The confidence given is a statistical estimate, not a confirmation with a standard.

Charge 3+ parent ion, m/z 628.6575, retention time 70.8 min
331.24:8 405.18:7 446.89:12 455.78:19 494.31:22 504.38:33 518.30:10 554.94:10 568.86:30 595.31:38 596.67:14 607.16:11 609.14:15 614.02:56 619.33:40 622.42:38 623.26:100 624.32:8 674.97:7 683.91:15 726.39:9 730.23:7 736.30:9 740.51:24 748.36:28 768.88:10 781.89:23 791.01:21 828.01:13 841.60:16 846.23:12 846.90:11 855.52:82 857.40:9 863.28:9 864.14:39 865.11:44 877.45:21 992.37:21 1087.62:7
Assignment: [TMT6plex]-TYELRDEETLTER
Match confidence: secure
Molecular formula: C77[13C]4H131N20[15N]O30; Theoretical neutral mass: 1882.9475 Da; Share of listed intensity explained: 63%; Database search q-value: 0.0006; Protein: Glia maturation factor beta (PAPYR_7412, A0ABQ8UG72); Protein positions: 119-131
Annotated peaks: y3 405.18, y4 518.30, y5 619.33, y6 748.36, y7 877.45, y8 992.37, b1 331.24, b2 494.31, b3 623.26, b4 736.30, b5++ 446.89, b6++ 504.38, b7++ 568.86, b9++ 683.91, b10++ 740.51, b11++ 791.01, b12++ 855.52, y6-H2O 730.23, b9-H2O++ 674.97, b11-H2O++ 781.89, a3 595.31, b12-NH3++ or b12-H2O++ 846.90

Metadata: The sample analysed here came from Paratrimastix pyriformis. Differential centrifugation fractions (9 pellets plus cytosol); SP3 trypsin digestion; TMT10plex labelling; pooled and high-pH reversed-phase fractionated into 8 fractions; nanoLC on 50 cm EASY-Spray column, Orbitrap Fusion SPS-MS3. Digestion protease: trypsin. Run on Orbitrap Fusion, fragmented with CID. Fragment masses are of low resolution, good to about 0.5 m/z.